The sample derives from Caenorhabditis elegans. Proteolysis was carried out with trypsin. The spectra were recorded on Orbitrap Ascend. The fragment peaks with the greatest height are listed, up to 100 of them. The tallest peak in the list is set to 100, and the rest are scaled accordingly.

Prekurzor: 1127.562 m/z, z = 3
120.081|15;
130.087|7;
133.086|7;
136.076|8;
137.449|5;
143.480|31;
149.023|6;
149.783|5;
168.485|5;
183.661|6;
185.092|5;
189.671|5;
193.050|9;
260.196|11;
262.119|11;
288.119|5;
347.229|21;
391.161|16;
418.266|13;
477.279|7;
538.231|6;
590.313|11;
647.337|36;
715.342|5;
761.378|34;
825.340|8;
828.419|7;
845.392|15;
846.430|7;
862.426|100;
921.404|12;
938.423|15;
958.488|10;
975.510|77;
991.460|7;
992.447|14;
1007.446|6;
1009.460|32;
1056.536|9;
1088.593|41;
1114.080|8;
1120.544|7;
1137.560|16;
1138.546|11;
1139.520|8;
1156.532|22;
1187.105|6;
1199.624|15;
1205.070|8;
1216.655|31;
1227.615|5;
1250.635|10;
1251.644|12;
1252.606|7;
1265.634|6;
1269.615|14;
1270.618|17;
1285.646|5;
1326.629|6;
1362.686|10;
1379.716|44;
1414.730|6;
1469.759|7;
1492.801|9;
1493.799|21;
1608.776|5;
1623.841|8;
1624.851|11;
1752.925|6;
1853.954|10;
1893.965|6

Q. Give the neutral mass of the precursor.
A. First m/z − 1.00728, then × 3: 3379.664 Da.

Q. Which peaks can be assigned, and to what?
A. y2 +LK at 260.196; y3 +S at 347.229; y4 +A at 418.266; y6 +GD at 590.313; y7 +G at 647.337; y8 +N at 761.378; y9 +T at 862.426; y10 +I at 975.510; y11 +L at 1088.593; y12 +Q at 1216.655; y13 +Y at 1379.716; y14 +L at 1492.801; y15 +M at 1623.841; y20^2 at 1056.536; b2 +FN at 262.119; b3 +E at 391.161; b4 +F at 538.231; b7 +SEA at 825.340; b8 +L at 938.423; b9 +A at 1009.460; b10 +F at 1156.532; b11 +L at 1269.615; b12 +G at 1326.629; y1-NH3 at 130.087; y9-NH3 at 845.392; y10-NH3 at 958.488; y12-NH3 at 1199.624; y13-NH3 at 1362.686; b8-NH3 at 921.404; b9-H2O at 991.460; int. SEA at 288.119; immonium F at 120.081; immonium Y at 136.076; b11 13C at 1270.618; y15 13C at 1624.851

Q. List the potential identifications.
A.
- FNEFSEALAFLGTTTQMLYQLITNGGDASLK | 0.99

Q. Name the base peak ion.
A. m/z 862.426 corresponds to y9, i.e. the last 9 residues (TNGGDASLK), charge 1+.

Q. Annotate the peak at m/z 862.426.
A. m/z 862.426 is identified as y9, representing the last 9 residues (TNGGDASLK), charge 1+.

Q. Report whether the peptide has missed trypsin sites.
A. No.

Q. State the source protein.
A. Chromosome condensation protein dpy-27 (dpy-27, P48996), residues 1183 to 1213.